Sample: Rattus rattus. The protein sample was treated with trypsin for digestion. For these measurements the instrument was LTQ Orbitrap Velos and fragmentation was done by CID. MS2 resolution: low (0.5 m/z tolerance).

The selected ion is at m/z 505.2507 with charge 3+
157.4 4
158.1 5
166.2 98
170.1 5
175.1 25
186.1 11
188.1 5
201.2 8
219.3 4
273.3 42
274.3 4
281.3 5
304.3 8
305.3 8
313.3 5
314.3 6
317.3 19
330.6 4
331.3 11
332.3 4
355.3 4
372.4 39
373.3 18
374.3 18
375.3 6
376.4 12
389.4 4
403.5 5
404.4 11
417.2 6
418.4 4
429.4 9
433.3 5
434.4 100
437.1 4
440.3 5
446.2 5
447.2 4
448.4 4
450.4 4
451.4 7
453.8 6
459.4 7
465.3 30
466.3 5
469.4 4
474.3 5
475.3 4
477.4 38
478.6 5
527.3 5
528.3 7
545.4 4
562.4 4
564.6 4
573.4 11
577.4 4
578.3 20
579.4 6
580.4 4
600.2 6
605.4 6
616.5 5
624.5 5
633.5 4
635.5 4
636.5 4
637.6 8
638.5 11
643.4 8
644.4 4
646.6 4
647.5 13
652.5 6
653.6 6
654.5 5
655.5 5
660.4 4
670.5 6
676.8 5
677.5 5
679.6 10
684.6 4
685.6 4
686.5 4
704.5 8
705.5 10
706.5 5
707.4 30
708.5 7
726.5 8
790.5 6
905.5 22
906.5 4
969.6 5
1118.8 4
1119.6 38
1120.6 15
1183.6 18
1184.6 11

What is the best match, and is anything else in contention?
(+304.21)-C(+57.02)LEM(+15.99)DVDRR
Reliability: very high
Other contenders: none close

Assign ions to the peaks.
y2 2+ (166.2), y4 2+ (273.3), b3 (707.4), b1 (465.3), y1 (175.1), b2 (578.3), b7 (1183.6), b7 isotope (1184.6), y6 2+ (404.4), y2 (331.3), y5-NH3 (643.4), b3 isotope (708.5), b2 isotope (579.4), b8 2+ (670.5), y1-NH3 (158.1), b5 (969.6), b1 isotope (466.3), y3 (446.2), y5 (660.4), y5-NH3 isotope (644.4), y4 (545.4)

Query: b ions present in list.
b1, b2, b3, b5, b7 and b8.